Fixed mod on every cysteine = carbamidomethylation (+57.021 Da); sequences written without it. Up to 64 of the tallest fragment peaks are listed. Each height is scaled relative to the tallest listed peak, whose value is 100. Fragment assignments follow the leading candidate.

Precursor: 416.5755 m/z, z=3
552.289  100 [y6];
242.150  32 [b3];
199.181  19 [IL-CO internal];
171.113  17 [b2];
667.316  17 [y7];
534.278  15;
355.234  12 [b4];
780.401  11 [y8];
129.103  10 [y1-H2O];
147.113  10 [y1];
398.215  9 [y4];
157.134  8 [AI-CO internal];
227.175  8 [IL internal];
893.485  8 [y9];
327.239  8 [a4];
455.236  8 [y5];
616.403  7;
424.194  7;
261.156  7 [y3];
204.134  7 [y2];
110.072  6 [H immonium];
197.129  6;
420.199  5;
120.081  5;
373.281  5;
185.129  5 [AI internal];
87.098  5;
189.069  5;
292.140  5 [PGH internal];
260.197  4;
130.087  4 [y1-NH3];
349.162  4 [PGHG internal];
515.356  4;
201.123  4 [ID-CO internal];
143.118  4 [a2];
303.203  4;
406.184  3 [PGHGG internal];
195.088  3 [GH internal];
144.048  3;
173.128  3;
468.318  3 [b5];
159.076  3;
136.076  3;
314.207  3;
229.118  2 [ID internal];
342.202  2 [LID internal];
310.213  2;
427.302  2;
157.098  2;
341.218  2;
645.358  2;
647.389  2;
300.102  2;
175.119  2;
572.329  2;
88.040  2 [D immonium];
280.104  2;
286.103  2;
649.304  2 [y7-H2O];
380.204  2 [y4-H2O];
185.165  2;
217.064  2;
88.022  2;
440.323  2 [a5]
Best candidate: IGAILIDPGHGGK
Estimated confidence: 0.99
Alternatives: n/a
PTMs: none
Theoretical neutral mass: 1246.7034 Da
Precursor error: +1.0 ppm
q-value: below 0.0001

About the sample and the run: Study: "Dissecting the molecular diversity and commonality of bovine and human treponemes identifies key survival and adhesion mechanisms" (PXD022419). The sample: organism: Treponema phagedenis; material: cell pellet. Cleavage enzyme: trypsin. Instrument of acquisition: Q Exactive.